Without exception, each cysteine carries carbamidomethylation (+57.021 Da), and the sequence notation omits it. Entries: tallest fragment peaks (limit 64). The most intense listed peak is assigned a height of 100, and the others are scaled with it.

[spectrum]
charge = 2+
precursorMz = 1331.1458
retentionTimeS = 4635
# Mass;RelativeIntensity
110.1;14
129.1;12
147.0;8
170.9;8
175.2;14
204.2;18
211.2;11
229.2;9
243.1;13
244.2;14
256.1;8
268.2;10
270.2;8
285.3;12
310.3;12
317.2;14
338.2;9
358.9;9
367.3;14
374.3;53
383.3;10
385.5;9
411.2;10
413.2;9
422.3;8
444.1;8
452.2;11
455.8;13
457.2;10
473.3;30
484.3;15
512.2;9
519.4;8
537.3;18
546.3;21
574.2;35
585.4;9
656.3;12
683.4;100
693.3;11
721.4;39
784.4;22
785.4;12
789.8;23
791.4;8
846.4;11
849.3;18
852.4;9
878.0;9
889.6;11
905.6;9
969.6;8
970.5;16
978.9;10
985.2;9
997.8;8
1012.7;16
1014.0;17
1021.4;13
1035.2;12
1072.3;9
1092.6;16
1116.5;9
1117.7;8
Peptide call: DASYHFQGDADNEQLSVTPLVGLGK 0.80; DASYHFQGDANDEQLSVTPLVGLGK 0.05
Peak annotations (best match): 147.0 -> y1 | 204.2 -> y2 | 317.2 -> y3 | 374.3 -> y4 | 473.3 -> y5 | 683.4 -> y7 | 784.4 -> y8 | 970.5 -> y10 | 574.2 -> b5 | 721.4 -> b6 | 849.3 -> b7 | 1021.4 -> b9 | 1092.6 -> b10 | 129.1 -> y1-H2O | 256.1 -> b3-H2O | 546.3 -> a5 | 693.3 -> a6 | 110.1 -> imm H | 785.4 -> y8 13C

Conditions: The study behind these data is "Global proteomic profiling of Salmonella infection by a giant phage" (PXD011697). The sample under study is from Salmonella phage SPN3US. Recorded for this sample: material: cells; medium: M9CA medium with glucose. Protein cleavage by trypsin. MS instrument: Orbitrap Fusion Lumos. Fragment tolerance: 0.5 m/z.